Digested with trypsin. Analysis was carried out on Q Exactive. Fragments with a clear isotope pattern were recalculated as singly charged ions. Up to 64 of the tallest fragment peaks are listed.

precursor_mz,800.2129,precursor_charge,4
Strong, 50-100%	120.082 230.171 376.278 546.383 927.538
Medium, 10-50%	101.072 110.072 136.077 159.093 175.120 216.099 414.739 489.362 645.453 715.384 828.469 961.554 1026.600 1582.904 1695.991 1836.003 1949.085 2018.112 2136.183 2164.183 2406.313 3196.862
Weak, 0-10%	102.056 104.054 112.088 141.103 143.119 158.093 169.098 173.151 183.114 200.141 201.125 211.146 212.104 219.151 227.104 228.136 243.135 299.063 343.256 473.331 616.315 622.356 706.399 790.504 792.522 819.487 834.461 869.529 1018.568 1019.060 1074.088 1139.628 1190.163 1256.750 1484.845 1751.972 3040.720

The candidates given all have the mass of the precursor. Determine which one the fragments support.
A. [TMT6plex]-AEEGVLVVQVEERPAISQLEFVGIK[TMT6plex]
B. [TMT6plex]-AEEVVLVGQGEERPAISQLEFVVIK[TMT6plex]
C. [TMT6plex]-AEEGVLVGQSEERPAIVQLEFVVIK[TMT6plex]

Pick A, [TMT6plex]-AEEGVLVVQVEERPAISQLEFVGIK[TMT6plex]. For the b and y ions, the match counts are 16 for A, 3 for B and 6 for C.

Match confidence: 99%
Labelled peaks:
546.383 y3
376.278 y1
230.171 intact tag
120.082 immonium F
927.538 b7
2406.313 b20
2164.183 b18
715.384 b5
828.469 b6
489.362 y2
1949.085 b16
645.453 y4
101.072 immonium Q
2136.183 a18
1836.003 b15
1026.600 b8
2018.112 b17-H2O
216.099 int. SQ
200.141 int. VQ-CO
228.136 int. VQ
834.461 b13^2+
792.522 y5
243.135 int. LE
112.088 immonium R-NH3
141.103 int. PA-CO
102.056 immonium E
183.114 int. IS-H2O
616.315 b4
201.125 int. IS
169.098 int. PA
1018.568 b17^2+
1074.088 b18-NH3^2+